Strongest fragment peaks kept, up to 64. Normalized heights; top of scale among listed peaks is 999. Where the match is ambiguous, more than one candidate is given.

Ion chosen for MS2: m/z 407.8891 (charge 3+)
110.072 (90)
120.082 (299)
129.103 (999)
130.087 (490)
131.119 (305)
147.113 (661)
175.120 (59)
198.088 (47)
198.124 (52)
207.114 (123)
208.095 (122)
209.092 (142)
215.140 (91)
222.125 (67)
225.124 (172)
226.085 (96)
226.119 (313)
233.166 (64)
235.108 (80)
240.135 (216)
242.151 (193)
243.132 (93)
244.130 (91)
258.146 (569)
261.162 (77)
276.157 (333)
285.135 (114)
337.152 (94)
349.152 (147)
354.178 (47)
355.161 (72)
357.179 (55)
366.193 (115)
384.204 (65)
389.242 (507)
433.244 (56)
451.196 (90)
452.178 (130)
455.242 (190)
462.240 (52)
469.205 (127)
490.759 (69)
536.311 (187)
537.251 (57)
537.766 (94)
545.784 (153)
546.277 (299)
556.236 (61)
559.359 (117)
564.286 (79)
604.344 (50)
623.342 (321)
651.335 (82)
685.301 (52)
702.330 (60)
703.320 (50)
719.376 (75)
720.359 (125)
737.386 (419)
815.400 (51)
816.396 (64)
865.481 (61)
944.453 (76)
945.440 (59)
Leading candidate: LQDKNSFLEK (prob. 0.99)
PTMs: none | Formula: C54H88N14O18 | Matched intensity: 65% | From protein: Angiopoietin-2 (ANGPT2, O15123) | Species: Homo sapiens | Residues the ladder does not order: L1-Q2
Marked peaks:
y1-H2O 129.103
y1 147.113
y2-H2O 258.146
y3 389.242
y1-NH3 130.087
y6 737.386
y2 276.157
y5 623.342
y9-NH3^2+ 546.277
F immonium 120.082
b2 242.151
y4 536.311
b2-NH3 225.124
y9-H2O^2+ 545.784
internal-NSF 349.152
y6-NH3 720.359
internal-SF-CO 207.114
internal-DK 244.130
internal-SF 235.108
internal-FL 261.162
y6-H2O 719.376
y8^2+ 490.759
b7-NH3 816.396
internal-FL-CO 233.166
y7 865.481
y7^2+ 433.244
b3 357.179
internal-NSFL 462.240

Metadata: The sample originates from Homo sapiens. The digestion used trypsin. Ion dissociation was performed by HCD.